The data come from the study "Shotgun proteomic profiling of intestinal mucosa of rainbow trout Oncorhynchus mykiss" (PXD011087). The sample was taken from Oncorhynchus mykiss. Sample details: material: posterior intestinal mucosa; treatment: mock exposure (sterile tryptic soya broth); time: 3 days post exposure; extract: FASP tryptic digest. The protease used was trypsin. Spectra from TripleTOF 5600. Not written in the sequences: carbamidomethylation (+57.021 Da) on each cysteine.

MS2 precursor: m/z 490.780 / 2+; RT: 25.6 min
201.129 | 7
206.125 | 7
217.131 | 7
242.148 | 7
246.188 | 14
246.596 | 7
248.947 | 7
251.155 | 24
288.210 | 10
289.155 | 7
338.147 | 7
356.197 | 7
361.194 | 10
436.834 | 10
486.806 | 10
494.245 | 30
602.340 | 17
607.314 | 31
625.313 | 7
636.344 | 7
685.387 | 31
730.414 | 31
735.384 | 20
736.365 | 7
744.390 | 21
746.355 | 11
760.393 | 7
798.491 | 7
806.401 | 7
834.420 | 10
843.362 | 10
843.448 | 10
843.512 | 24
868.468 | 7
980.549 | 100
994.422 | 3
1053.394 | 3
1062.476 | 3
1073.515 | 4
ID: HLQDIQVK
How sure: 0.99
Molecular formula: C43H73N13O13 | Cleavages seen: 6 of 7 | Observed mass: 979.545 Da
Peak labels: 602.34 -> y5, 730.41 -> y6, 843.51 -> y7, 251.16 -> b2, 494.25 -> b4, 607.31 -> b5, 735.38 -> b6, 361.19 -> b3-H2O